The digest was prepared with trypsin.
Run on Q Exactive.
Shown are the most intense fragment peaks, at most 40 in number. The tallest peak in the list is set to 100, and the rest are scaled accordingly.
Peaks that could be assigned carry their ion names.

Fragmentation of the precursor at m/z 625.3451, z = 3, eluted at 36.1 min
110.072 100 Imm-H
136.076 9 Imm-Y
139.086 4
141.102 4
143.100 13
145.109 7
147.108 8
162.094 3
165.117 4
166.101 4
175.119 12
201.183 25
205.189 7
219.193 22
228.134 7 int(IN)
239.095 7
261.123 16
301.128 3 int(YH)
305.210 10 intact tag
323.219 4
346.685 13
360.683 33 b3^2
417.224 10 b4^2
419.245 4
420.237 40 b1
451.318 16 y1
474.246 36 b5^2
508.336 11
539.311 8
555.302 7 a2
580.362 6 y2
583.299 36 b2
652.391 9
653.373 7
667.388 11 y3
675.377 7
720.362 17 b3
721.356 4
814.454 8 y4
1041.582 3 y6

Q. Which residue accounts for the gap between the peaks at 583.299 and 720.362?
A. Peak-to-peak difference 137.063; matches histidine (H), residue mass 137.059.

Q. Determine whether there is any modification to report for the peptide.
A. Yes, an iTRAQ 8-plex tag on the N-terminus and an iTRAQ 8-plex tag on K10.

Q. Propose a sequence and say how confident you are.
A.
1. (+304.21)-DYHINLFSEK(+304.21) 99%

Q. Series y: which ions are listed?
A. y1, y2, y3, y4 and y6.

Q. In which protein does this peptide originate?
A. C3/C5 convertase (B, A0A3Q9U3K0), residues 701 to 710.

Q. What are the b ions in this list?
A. b1, b2, b3, b4 and b5.

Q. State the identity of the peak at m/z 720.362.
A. For m/z 720.362, the assignment is b3: the first 3 residues (DYH), charge 1+.